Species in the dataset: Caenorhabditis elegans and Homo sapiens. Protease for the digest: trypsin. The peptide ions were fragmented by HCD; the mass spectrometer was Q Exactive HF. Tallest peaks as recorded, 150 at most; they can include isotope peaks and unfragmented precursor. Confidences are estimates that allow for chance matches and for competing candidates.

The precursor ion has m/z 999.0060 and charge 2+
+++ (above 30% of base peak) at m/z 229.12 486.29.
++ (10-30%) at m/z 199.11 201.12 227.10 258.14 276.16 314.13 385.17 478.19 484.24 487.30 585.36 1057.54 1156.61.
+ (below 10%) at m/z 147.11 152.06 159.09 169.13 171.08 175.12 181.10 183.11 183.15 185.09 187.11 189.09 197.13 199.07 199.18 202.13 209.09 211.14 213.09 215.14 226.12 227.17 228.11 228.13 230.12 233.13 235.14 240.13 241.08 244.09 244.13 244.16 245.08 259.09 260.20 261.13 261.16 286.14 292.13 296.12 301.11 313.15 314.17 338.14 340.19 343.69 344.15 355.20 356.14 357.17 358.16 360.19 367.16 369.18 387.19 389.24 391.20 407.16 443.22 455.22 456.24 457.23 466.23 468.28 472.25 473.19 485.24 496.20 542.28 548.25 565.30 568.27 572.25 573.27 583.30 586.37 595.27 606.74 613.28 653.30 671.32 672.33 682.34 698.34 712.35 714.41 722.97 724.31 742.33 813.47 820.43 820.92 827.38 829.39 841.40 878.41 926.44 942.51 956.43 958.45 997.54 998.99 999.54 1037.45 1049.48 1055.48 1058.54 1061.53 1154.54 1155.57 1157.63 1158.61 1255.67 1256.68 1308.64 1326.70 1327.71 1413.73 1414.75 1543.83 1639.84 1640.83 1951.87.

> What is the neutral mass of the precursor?
1995.997 Da, where the mass equals 2 times (m/z − 1.00728).

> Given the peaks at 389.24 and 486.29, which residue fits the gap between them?
The gap comes to 97.05. The residue that fits is proline (P), residue mass 97.05.

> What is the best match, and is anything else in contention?
1. VEEPESAVVDEVEVPIEK	0.99

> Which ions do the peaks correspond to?
147.11 -> y1; 169.13 -> int. VP-CO; 183.15 -> int. PI-CO; 197.13 -> int. VP; 199.11 -> int. EP-CO; 201.12 -> a2; 202.13 -> a2 isotope; 209.09 -> int. EP-H2O; 211.14 -> int. PI; 227.10 -> int. EP; 228.11 -> int. EP isotope; 229.12 -> b2; 230.12 -> b2 isotope; 241.08 -> int. EE-H2O; 245.08 -> int. DE; 258.14 -> y2-H2O; 259.09 -> int. EE; 276.16 -> y2; 296.12 -> int. PES-H2O; 314.13 -> int. PES; 338.14 -> int. EEP-H2O; 340.19 -> int. PIE; 344.15 -> int. VDE; 356.14 -> int. EEP; 358.16 -> b3; 385.17 -> int. PESA; 387.19 -> int. ESAV; 389.24 -> y3; 457.23 -> int. EVEV; 468.28 -> y4-H2O; 473.19 -> int. DEVE; 484.24 -> int. PESAV; 485.24 -> int. PESAV isotope; 486.29 -> y4; 487.30 -> y4 isotope; 585.36 -> y5; 586.37 -> y5 isotope; 714.41 -> y6; 724.31 -> b7-H2O; 742.33 -> b7; 813.47 -> y7; 820.43 -> y15 2+; 841.40 -> b8; 942.51 -> y8; 1055.48 -> b10; 1057.54 -> y9; 1058.54 -> y9 isotope; 1156.61 -> y10; 1255.67 -> y11; 1326.70 -> y12; 1327.71 -> y12 isotope; 1413.73 -> y13; 1639.84 -> y15

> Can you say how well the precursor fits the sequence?
Calculated m/z: 999.0017; error: +4.3 ppm.

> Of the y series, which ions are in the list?
y1, y2, y3, y4, y5, y6, y7, y8, y9, y10, y11, y12, y13 and y15.

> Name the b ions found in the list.
b2, b3, b7, b8 and b10.